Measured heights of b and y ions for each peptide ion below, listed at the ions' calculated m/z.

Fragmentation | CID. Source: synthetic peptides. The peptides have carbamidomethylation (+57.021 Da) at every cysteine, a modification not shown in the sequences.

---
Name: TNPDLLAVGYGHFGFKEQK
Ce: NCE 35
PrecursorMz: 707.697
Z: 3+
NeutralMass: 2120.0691
Mz: [216.098, 266.658, 275.171, 313.151, 340.192, 404.214, 428.178, 442.237, 532.309, 539.277, 541.262, 620.809, 649.320, 654.346, 679.377, 693.346, 698.854, 721.857, 725.383, 736.399, 795.391, 824.451, 847.457, 859.438, 881.473, 883.467, 923.960, 987.989, 1010.518, 1044.536, 1077.548, 1101.557, 1240.611, 1297.632]
relInt: [277, 11, 25, 8, 9, 19, 19, 23, 76, 57, 60, 128, 559, 211, 472, 291, 1000, 24, 100, 50, 88, 105, 130, 63, 62, 102, 226, 48, 63, 24, 9, 13, 8, 4]
ion: ["b2", "y4++", "y2", "b3", "y5++", "y3", "b4", "y7++", "y4", "y9++", "b5", "y10++", "y11++", "b6", "y5", "b13++", "y12++", "b14++", "b7", "y6", "b15++", "b8", "y15++", "b16++", "b9", "y7", "b17++", "b18++", "y18++", "b10", "y9", "b11", "y10", "y11"]

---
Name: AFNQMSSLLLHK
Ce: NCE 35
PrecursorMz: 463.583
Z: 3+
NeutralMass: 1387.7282
Mz: [147.113, 199.132, 219.113, 255.674, 284.172, 312.216, 333.156, 355.732, 397.256, 399.248, 461.214, 510.340, 528.797, 585.819, 592.255, 621.819, 623.424, 659.353, 679.287, 710.456, 766.319, 797.488, 879.403, 928.528, 992.487, 1056.587, 1105.571]
relInt: [2, 1, 60, 2, 5, 4, 6, 6, 11, 16, 1, 15, 46, 1000, 7, 4, 8, 85, 2, 8, 2, 10, 2, 11, 1, 1, 1]
ion: ["y1", "y3++", "b2", "y4++", "y2", "y5++", "b3", "y6++", "y3", "y7++", "b4", "y4", "y9++", "y10++", "b5", "b11++", "y5", "y11++", "b6", "y6", "b7", "y7", "b8", "y8", "b9", "y9", "b10"]

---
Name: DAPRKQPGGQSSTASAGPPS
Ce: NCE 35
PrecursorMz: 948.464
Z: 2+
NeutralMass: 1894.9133
Mz: [284.124, 300.155, 357.177, 428.214, 440.225, 515.246, 518.270, 561.786, 568.320, 586.283, 605.302, 687.331, 691.345, 696.379, 728.855, 770.379, 774.363, 793.432, 798.890, 806.906, 847.416, 850.453, 855.432, 861.395, 890.950, 895.943, 907.474, 989.453, 1035.533, 1046.475, 1103.496, 1122.565, 1200.549, 1209.597, 1310.645, 1328.608, 1381.682, 1456.703, 1468.714, 1539.751, 1596.772, 1612.804, 1709.857, 1780.894]
relInt: [1, 85, 26, 9, 15, 27, 1, 5, 39, 19, 2, 14, 10, 195, 3, 84, 12, 11, 49, 4, 65, 27, 207, 23, 1000, 68, 26, 9, 48, 11, 9, 13, 291, 15, 25, 18, 66, 15, 33, 67, 186, 1, 1, 1]
ion: ["b3", "y3", "y4", "y5", "b4", "y6", "b10++", "b11++", "b5", "y7", "b12++", "y8", "b14++", "b6", "y16++", "b16++", "y9", "b7", "b17++", "y17++", "b18++", "b8", "y18++", "y10", "y19++", "b19++", "b9", "y11", "b10", "y12", "y13", "b11", "y14", "b12", "b13", "y15", "b14", "y16", "b15", "b16", "b17", "y17", "y18", "y19"]

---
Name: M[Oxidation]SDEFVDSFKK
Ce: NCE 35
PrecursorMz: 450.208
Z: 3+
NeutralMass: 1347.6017
Mz: [138.108, 147.113, 235.075, 255.158, 275.208, 312.671, 350.102, 362.205, 422.276, 435.740, 479.144, 500.261, 509.308, 557.774, 601.290, 601.755, 624.335, 626.213, 723.404, 725.281, 840.308, 870.472, 1074.408]
relInt: [1, 31, 104, 199, 46, 448, 29, 556, 72, 827, 104, 182, 171, 623, 1000, 1000, 477, 309, 38, 47, 41, 28, 5]
ion: ["y2++", "y1", "b2", "y4++", "y2", "y5++", "b3", "y6++", "y3", "y7++", "b4", "y8++", "y4", "y9++", "y10++", "b10++", "y5", "b5", "y6", "b6", "b7", "y7", "b9"]

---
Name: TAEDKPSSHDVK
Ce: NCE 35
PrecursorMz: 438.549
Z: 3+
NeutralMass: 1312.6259
Mz: [147.113, 173.092, 246.181, 293.153, 302.135, 336.669, 361.208, 365.174, 417.162, 449.243, 477.220, 498.267, 506.757, 534.733, 545.257, 571.278, 584.267, 585.299, 606.796, 672.331, 897.479]
relInt: [35, 147, 325, 10, 46, 71, 323, 27, 239, 116, 31, 77, 260, 926, 19, 1000, 109, 4, 176, 34, 22]
ion: ["y1", "b2", "y2", "y5++", "b3", "y6++", "y3", "b7++", "b4", "y8++", "b9++", "y4", "y9++", "b10++", "b5", "y10++", "b11++", "y5", "y11++", "y6", "y8"]

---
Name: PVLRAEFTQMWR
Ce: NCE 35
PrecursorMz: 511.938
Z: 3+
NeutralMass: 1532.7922
Mz: [175.119, 181.103, 197.128, 233.660, 246.623, 269.179, 310.213, 310.652, 333.700, 361.176, 361.198, 407.235, 434.710, 457.758, 466.314, 492.239, 499.232, 521.788, 537.351, 587.308, 612.801, 620.297, 666.393, 669.343, 680.348, 718.877, 721.345, 813.462, 868.413, 914.509, 997.456, 1042.568, 1068.493, 1173.609, 1224.594]
relInt: [15, 1, 50, 17, 7, 8, 14, 15, 58, 129, 129, 75, 37, 84, 49, 225, 14, 37, 7, 23, 27, 169, 83, 1000, 10, 334, 75, 81, 26, 25, 2, 16, 4, 4, 1]
ion: ["y1", "y2++", "b2", "b4++", "y3++", "b5++", "b3", "y4++", "b6++", "y5++", "y2", "b7++", "y6++", "b8++", "b4", "y3", "y7++", "b9++", "b5", "b10++", "y9++", "y4", "b6", "y10++", "b11++", "y11++", "y5", "b7", "y6", "b8", "y7", "b9", "y8", "b10", "y9"]